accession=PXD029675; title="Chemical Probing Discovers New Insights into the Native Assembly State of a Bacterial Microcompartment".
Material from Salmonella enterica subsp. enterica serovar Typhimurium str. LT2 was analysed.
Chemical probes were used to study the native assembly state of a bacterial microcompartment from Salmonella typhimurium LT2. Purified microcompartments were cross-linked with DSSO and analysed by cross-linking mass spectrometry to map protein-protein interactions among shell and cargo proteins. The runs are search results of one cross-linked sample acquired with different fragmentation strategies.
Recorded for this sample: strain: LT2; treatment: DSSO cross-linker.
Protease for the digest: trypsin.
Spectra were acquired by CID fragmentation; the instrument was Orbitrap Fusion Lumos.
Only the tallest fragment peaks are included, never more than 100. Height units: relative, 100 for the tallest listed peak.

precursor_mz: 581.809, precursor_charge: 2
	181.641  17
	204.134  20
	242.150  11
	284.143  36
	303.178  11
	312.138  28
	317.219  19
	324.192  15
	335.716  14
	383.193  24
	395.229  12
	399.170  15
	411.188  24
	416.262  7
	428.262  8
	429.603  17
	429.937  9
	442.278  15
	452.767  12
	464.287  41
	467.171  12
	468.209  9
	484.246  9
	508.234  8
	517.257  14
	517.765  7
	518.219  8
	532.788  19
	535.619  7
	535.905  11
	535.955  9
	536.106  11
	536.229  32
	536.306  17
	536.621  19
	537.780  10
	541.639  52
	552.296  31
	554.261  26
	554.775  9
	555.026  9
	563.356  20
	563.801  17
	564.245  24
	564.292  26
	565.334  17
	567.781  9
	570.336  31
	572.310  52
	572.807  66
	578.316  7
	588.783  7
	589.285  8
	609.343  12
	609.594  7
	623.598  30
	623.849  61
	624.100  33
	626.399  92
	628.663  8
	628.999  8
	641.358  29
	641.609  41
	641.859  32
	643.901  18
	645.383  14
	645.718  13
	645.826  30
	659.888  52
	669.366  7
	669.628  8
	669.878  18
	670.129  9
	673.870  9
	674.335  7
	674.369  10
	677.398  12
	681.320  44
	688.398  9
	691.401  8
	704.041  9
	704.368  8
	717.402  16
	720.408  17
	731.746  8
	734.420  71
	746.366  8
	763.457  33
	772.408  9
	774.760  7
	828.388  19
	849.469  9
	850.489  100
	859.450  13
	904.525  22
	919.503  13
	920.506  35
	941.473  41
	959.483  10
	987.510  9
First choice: EEGLGNVFIGK [firm, 99%]
Formula: C52H83N13O17; Calculated monoisotopic mass: 1161.6030 Da; Backbone bonds with an ion: 7 of 10; Residues whose order the peaks leave open: G3-L4, G10-K11
Assignments:
204.134 y2
317.219 y3
464.287 y4
563.356 y5
677.398 y6
734.420 y7
904.525 y9
452.767 y9++
959.483 b9
411.188 b4-H2O
468.209 b5-H2O
681.320 b7-H2O
828.388 b8-H2O
941.473 b9-H2O
572.807 precursor-H2O++